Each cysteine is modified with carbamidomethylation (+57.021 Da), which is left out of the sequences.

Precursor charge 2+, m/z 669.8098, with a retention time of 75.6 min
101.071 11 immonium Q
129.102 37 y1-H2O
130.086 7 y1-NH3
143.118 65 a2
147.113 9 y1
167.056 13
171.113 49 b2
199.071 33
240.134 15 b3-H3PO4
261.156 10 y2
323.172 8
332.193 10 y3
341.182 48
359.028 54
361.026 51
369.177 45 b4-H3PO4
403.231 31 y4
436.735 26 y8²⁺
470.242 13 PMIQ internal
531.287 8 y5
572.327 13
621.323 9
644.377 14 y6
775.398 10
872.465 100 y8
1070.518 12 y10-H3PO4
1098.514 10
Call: AVS[+79.9663]EPMIQAANK (secure, 99%)
Molecular formula: C53H92N15O21PS
Precursor error: -0.0 ppm
Protein: Ricin B-type lectin domain-containing protein (vps-13d, A0A2K5ATR5)
Position in protein: 2708-2719
Taxon: Caenorhabditis elegans
Residues the ladder does not order: A1-V2, S3-E4, P5-M6

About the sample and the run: Organism(s): Caenorhabditis elegans. Conditions of this sample: material: whole animals, neuronal proteins labelled by TurboID; genotype: pan-neuronal pkc-1(A160E) gain of function; pan-neuronal TurboID; time: young adult; extract: streptavidin-enriched proteins, phosphopeptides. Digested with trypsin. The instrument was Q Exactive HF, and the fragmentation method was HCD.